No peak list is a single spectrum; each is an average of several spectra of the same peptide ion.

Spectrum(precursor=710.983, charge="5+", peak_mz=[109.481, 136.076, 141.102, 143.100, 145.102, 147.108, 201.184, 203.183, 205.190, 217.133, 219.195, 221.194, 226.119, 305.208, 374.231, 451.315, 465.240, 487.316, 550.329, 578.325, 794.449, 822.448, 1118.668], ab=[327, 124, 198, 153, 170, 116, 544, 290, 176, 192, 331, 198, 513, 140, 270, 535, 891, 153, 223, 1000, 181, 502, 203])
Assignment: (+304.21)-C(+57.02)IPFPQMFDSC(+57.02)NTLLPAEELK(+304.21)K(+304.21)
How sure: tentative, 60%
Close rivals: none
Annotated peaks: y1 = 451.315, b1 = 465.240, b2 = 578.325, b4 = 822.448, a2 = 550.329, a4 = 794.449, internal PQ = 226.119, cleaved tag = 305.208

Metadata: The biological material was derived from Arabidopsis thaliana. These are HCD spectra.